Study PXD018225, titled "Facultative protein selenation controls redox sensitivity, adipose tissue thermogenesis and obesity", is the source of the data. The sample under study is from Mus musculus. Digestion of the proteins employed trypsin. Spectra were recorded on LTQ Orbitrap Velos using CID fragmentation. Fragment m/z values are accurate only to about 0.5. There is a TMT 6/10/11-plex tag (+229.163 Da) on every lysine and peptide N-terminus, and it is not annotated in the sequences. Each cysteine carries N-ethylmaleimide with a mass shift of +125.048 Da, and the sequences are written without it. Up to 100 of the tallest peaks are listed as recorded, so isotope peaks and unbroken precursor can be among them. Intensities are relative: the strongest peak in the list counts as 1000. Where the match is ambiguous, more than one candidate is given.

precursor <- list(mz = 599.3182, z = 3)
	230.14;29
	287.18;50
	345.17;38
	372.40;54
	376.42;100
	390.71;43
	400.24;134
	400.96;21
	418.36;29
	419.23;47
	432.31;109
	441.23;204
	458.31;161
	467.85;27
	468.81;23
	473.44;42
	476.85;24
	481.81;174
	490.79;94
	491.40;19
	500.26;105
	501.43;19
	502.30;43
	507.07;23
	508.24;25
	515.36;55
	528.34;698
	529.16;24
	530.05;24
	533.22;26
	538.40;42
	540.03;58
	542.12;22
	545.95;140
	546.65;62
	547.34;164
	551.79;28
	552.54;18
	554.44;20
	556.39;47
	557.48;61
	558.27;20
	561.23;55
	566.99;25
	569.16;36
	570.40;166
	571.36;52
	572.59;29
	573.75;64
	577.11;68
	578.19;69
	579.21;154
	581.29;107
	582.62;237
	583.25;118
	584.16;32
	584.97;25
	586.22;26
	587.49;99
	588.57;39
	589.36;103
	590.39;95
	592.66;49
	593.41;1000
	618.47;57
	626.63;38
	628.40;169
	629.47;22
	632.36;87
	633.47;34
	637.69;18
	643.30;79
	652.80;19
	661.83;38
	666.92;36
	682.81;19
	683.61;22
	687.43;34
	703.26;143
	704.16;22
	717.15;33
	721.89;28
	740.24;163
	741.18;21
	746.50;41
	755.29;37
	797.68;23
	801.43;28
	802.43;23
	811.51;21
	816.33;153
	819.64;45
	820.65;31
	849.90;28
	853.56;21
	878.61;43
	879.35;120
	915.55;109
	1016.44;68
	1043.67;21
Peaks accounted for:
561.23	y_4
632.36	y_5 +A
703.26	y_6 +A
816.33	y_7 +L
915.55	y_8 +V
1016.44	y_9 +T
345.17	b_1 +D
643.30	b_4 +LNA
490.79	b_7++ +HTV
547.34	b_8++ +L
583.25	b_9++ +A
481.81	b_7-H2O++
458.31	b_2 or y_8++
593.41	precursor-H2O+++
633.47	y_5 iso1
704.16	y_6 iso1
Putative peptide: DLNAHTVLAASCAR (very strong)
Modifications: only the fixed ones; Calculated mass: 1794.9250 Da; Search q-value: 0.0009; Protein match: Protein THEM6 (Them6, Q80ZW2); Protein's organism: Mus musculus; Measured neutral mass: 1794.933 Da; Order taken from the database: L2-A4, S11-R14